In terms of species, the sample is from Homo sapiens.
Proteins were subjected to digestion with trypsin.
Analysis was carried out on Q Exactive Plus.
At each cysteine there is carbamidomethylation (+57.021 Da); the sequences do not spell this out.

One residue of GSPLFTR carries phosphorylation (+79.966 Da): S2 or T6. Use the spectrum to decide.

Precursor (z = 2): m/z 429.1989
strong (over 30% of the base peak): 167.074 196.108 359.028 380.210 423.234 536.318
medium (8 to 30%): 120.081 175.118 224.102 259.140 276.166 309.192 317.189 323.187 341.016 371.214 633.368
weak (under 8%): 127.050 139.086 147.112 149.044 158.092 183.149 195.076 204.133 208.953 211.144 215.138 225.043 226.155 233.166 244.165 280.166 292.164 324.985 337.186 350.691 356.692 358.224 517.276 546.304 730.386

Take y3 at 423.234, y4 at 536.318 and y5 at 633.368: this evidence fits S2 and not T6. It is on S2, making the peptide GS[Phospho]PLFTR.

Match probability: 99%
Interpreted peaks:
  175.118 y1 +R
  276.166 y2 +T
  423.234 y3 +F
  536.318 y4 +L
  633.368 y5 +P
  317.189 y5^2
  158.092 y1-NH3
  259.140 y2-NH3
  127.050 b2-H3PO4
  224.102 b3-H3PO4
  337.186 b4-H3PO4
  380.210 prec-H3PO4^2
  183.149 internal-PL-CO
  211.144 internal-PL
  120.081 immonium F